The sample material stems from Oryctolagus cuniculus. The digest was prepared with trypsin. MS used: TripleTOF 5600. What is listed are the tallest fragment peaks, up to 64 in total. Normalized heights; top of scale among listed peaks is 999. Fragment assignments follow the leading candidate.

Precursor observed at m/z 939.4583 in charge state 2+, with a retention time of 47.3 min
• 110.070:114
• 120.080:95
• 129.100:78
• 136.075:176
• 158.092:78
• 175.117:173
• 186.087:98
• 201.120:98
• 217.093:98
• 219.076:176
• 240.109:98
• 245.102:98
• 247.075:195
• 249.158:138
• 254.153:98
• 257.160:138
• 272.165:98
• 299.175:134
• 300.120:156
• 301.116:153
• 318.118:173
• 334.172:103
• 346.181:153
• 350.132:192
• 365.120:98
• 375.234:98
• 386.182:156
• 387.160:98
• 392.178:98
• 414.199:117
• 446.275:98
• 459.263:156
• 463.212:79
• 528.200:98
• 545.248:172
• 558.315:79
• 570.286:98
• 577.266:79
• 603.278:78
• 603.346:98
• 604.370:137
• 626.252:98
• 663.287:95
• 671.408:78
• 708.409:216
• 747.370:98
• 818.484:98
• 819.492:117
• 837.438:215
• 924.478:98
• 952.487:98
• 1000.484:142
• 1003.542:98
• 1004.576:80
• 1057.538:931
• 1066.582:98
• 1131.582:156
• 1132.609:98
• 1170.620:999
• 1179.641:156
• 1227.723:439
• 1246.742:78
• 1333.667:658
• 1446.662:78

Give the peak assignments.
immonium Y at 136.075, y1-NH3 at 158.092, y1 at 175.117, int AN at 186.087, a2 at 219.076, b2 at 247.075, y2-NH3 at 257.160, int ANL at 299.175, int DAN at 301.116, b3 at 318.118, int DANL at 414.199, y4 at 446.275, b5 at 545.248, y6 at 708.409, y7 at 837.438, y9 at 1057.538, y10 at 1170.620, y11 at 1333.667

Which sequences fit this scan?
MDANLYLGYEYVTAVR - near certain, 99%

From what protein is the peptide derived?
Serotransferrin (TF, P19134), residues 328 to 343 (other genes whose proteins hold it: 1).